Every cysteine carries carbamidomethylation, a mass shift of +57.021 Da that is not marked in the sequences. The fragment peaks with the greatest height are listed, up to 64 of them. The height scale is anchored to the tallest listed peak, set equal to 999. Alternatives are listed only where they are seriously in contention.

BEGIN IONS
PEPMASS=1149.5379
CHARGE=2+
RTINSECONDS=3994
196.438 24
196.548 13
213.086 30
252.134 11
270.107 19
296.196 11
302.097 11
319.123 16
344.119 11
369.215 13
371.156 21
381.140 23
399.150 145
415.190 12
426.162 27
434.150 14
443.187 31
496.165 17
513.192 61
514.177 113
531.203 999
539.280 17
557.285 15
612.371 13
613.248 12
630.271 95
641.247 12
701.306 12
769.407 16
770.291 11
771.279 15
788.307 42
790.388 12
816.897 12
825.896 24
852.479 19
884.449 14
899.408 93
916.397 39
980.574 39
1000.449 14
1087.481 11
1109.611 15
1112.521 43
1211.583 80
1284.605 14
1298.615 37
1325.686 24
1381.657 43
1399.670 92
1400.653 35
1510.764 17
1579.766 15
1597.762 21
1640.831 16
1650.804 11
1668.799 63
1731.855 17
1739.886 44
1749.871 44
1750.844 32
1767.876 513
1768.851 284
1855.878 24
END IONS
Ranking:
1. GGDNVSEEKPVVSTPTAVPDGEN - 0.99
Monoisotopic mass: 2297.0659 Da; Precursor mass error: -2.0 ppm; Intensity explained: 89%; From protein: Thioredoxin-related transmembrane protein 2 (Tmx2, G3HRH4); Protein positions: 270-292; Neutral mass: 2297.061 Da; Order taken from the database: G1-N4, P10-V11, P15-T16, G21-N23
Fragment assignments: 319.123 y3 | 434.150 y4 | 531.203 y5 | 630.271 y6 | 701.306 y7 | 899.408 y9 | 1000.449 y10 | 1087.481 y11 | 1510.764 y15 | 1768.851 y17 | 1855.878 y18 | 344.119 b4 | 443.187 b5 | 788.307 b8 | 916.397 b9 | 1112.521 b11 | 1211.583 b12 | 1298.615 b13 | 1399.670 b14 | 1597.762 b16 | 1668.799 b17 | 1767.876 b18 | 302.097 y3-NH3 | 514.177 y5-NH3 | 613.248 y6-NH3 | 426.162 b5-NH3 | 513.192 b6-NH3 | 641.247 b7-H2O | 770.291 b8-H2O | 771.279 b8-NH3 | 1381.657 b14-H2O | 1579.766 b16-H2O | 790.388 b16-H2O++ | 1650.804 b17-H2O | 825.896 b17-H2O++ | 1749.871 b18-H2O | 1750.844 b18-NH3 | 415.190 a5 | 213.086 PD internal | 270.107 PDG internal | 296.196 PVV internal | 369.215 PTAV internal | 399.150 PDGE internal

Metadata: Species of origin: Cricetulus griseus. Sample details: strain: CHO-K1 (monoclonal antibody producing); material: cells; medium: SFM-II; treatment: temperature shift to 31 °C. Digestion of the proteins employed trypsin. MS2 spectra: HCD, acquired on Orbitrap Eclipse.